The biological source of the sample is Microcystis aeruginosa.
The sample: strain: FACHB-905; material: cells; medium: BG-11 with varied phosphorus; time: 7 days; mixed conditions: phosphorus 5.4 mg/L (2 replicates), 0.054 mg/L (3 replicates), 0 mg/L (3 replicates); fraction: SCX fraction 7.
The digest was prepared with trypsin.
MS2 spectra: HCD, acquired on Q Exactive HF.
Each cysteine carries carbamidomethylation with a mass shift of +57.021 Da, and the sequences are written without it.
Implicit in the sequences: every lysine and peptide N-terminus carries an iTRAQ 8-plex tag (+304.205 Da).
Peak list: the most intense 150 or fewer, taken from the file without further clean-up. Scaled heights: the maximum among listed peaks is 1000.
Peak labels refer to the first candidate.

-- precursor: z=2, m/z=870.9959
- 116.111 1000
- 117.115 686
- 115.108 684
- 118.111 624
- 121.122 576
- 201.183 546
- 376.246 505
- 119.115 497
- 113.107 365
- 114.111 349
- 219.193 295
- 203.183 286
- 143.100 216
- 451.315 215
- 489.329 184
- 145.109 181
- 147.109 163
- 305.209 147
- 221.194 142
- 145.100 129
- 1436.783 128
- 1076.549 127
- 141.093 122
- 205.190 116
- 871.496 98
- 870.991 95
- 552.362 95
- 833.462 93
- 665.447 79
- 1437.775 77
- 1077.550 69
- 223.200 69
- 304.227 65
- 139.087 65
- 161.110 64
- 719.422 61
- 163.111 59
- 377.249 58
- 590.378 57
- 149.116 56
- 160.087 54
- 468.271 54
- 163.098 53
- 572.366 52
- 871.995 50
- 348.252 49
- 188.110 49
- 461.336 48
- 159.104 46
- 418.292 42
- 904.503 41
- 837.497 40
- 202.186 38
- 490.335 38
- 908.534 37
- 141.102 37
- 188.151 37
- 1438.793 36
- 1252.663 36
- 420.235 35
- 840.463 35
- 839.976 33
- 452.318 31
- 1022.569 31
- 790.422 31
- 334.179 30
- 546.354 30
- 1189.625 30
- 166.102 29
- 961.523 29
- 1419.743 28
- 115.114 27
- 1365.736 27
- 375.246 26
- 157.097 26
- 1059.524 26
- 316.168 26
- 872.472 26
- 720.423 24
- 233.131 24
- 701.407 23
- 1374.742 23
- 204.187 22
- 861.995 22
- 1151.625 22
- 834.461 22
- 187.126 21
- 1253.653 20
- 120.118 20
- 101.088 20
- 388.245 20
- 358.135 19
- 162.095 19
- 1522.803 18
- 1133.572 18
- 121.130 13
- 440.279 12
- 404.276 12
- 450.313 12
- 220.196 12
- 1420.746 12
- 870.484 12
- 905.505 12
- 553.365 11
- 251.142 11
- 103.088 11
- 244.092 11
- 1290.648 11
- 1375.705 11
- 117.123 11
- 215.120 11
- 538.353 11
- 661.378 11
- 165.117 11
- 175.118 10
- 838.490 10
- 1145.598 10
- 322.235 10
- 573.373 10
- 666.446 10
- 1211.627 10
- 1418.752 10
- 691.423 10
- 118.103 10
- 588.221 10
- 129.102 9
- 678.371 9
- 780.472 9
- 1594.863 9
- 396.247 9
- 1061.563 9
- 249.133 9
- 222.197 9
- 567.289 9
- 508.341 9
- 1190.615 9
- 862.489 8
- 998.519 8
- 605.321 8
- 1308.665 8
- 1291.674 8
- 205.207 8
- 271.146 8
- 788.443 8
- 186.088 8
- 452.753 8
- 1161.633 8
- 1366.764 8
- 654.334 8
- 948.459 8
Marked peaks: 113.107 [reporter ion], 114.111 [reporter ion], 115.108 [reporter ion], 115.114 [reporter ion], 116.111 [reporter ion], 117.115 [reporter ion], 118.103 [reporter ion], 118.111 [reporter ion], 119.115 [reporter ion], 120.118 [reporter ion], 121.122 [reporter ion], 244.092 [int AGD], 305.209 [tag ion], 348.252 [a1+], 358.135 [int NAGD], 376.246 [b1+], 377.249 [b1+ M+1], 451.315 [y1+], 452.318 [y1+ M+1], 461.336 [a2+], 489.329 [b2+], 490.335 [b2+ M+1], 552.362 [y2+], 553.365 [y2+ M+1], 572.366 [b3-H2O+], 573.373 [b3-H2O+ M+1], 590.378 [b3+], 665.447 [y3+], 666.446 [y3+ M+1], 691.423 [a4+], 701.407 [b4-H2O+], 719.422 [b4+], 720.423 [b4+ M+1], 780.472 [y4+], 833.462 [b5+], 834.461 [b5+ M+1], 837.497 [y5+], 861.995 [parent-H2O++], 862.489 [parent-H2O++ M+1], 870.991 [parent++], 871.496 [parent++ M+1], 871.995 [parent++ M+2], 904.503 [b6+], 905.505 [b6+ M+1], 908.534 [y6+], 961.523 [b7+], 1022.569 [y7+], 1059.524 [b8-NH3+], 1076.549 [b8+], 1077.550 [b8+ M+1], 1151.625 [y8+], 1161.633 [a9+], 1189.625 [b9+], 1252.663 [y9+], 1365.736 [y10+]
Best hit: ALTENAGDITK (confident)
Modifications: only the fixed ones
Chemical formula: C61[13C]14H129N19[15N]2O25
Calculated monoisotopic mass: 1739.9879 Da
Error: -6.1 ppm
Source protein: Elongation factor Ts (tsf, B0JTL3)
Taxon: Microcystis aeruginosa
Order not fixed by the main ion series: none